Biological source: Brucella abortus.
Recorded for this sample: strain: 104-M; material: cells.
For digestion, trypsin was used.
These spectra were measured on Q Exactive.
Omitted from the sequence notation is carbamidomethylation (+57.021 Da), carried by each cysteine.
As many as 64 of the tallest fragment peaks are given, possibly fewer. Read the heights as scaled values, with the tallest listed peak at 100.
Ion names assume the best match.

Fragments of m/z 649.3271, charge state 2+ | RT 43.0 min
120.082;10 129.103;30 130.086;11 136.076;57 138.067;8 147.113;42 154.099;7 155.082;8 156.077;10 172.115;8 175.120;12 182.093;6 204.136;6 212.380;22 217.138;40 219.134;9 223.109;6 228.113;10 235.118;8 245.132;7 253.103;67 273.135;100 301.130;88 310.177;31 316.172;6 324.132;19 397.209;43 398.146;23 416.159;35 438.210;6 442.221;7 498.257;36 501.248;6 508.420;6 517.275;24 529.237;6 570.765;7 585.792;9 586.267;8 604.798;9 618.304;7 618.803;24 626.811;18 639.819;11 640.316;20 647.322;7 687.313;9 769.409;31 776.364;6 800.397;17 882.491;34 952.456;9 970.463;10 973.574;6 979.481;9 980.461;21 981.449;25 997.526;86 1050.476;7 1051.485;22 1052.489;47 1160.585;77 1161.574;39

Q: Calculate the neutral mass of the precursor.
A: 1296.640 Da, which is the difference m/z − 1.00728 multiplied by 2.

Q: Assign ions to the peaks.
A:
y1 +K 147.113
y2 +Y 310.177
y3 +S 397.209
y4 +T 498.257
y7 +GTL 769.409
y8 +I 882.491
y9 +D 997.526
y10 +Y 1160.585
b2 +HY 301.130
b3 +D 416.159
b4 +I 529.237
b5 +G 586.267
b6 +T 687.313
b7 +L 800.397
y1-H2O 129.103
y1-NH3 130.086
b3-H2O 398.146
b8-H2O^2 442.221
b9-H2O 970.463
a2 273.135
a4 501.248
parent-H2O^2 640.316
immonium Y 136.076

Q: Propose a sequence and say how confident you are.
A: HYDIGTLTSYK
Certainty: 99%
Also possible: -